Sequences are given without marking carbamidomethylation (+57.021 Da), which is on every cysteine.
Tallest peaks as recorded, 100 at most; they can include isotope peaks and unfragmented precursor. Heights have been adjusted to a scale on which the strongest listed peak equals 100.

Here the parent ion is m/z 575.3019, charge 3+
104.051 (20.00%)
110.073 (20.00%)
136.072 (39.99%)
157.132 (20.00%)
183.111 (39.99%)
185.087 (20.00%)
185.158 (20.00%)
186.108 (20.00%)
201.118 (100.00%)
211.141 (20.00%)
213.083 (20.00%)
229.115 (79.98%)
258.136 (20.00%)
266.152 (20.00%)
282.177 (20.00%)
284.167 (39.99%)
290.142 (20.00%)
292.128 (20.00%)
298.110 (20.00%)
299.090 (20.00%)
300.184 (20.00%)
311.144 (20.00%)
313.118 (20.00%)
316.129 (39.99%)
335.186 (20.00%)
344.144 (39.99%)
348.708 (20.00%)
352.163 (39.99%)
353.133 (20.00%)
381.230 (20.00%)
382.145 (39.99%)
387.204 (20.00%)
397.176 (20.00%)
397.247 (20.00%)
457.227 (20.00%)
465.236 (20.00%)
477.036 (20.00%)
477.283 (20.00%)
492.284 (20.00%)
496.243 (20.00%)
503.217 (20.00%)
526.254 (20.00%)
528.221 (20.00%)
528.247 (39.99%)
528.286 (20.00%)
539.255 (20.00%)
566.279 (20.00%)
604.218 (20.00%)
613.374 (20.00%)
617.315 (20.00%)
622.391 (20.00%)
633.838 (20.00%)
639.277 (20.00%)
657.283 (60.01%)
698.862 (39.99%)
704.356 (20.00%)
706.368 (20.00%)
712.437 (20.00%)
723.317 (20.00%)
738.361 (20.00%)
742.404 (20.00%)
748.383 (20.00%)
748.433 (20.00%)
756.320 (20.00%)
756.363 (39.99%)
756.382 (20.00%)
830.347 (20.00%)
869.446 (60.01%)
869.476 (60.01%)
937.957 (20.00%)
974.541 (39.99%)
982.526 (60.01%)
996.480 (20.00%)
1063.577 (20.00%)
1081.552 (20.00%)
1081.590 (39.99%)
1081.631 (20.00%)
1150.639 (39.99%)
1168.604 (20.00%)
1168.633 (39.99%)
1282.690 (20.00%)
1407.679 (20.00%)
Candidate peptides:
- DLVNNSVLLVEN[+0.9840]EHK (95%)
Monoisotopic mass: 1722.8788 Da | Precursor mass error: +2.9 ppm | Matched intensity: 32% | Cleavages seen: 11 of 14 | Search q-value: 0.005 | Protein: ATP-dependent protease ATPase subunit HslU (hslU, O25254) | Protein positions: 104-118 | Precursor neutral mass: 1722.884 Da | Order not shown by the fragments: D1-L2, N12-E13, H14-K15
Fragment ions:
immonium H 110.073
b2 229.115
y2 284.167
internal-NNS 316.129
y4 528.247
b5-NH3 539.255
y5-H2O 639.277
y5 657.283
y12 2+ 698.862
y13 2+ 748.383
y6 756.363
y7 869.446
y8 982.526
y9-H2O 1063.577
y9 1081.590
y10-H2O 1150.639
y10 1168.633
y11 1282.690

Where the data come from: Recorded for this sample: organism: Helicobacter pylori. Digestion: trypsin.